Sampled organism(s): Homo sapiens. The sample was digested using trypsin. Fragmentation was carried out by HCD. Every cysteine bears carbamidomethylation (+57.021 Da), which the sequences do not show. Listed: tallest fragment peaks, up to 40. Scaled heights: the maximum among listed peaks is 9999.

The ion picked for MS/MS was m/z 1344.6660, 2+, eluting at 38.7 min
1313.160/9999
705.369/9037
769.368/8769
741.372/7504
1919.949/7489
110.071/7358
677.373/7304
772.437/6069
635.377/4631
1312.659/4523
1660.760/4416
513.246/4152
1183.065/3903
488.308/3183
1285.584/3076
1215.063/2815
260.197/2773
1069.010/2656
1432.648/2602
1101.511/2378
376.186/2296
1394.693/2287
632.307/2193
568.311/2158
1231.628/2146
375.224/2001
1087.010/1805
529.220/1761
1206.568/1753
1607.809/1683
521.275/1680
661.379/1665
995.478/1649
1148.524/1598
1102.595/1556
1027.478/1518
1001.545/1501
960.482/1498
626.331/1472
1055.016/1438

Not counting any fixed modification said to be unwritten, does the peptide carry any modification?
Yes: oxidation on M5.

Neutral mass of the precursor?
Multiplying (m/z − 1.00728) by 2 gives a neutral mass of 2687.317 Da.

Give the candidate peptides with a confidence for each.
LVSGM(+15.99)QHPGSAGGVYETTQHFIDIK 0.99

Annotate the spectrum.
260.20 -> y2, 375.22 -> y3, 488.31 -> y4, 635.38 -> y5, 772.44 -> y6, 1001.55 -> y8, 1102.60 -> y9, 1231.63 -> y10, 1394.69 -> y11, 1607.81 -> y14, 1919.95 -> y18, 960.48 -> y18++, 632.31 -> b6, 769.37 -> b7, 1027.48 -> b20++, 1215.06 -> b23++, 568.31 -> b6-CH4SO, 705.37 -> b7-CH4SO, 741.37 -> a7, 1312.66 -> prec-CH4SO++, 376.19 -> internal FID, 513.25 -> internal HFID, 110.07 -> H immonium, 1313.16 -> prec-CH4SO++ M+1

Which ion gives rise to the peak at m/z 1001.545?
That peak, m/z 1001.545, is y8: the last 8 residues (TQHFIDIK), charge 1+.

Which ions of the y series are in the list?
y2, y3, y4, y5, y6, y8, y9, y10, y11, y14 and y18.

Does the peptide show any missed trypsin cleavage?
No missed sites.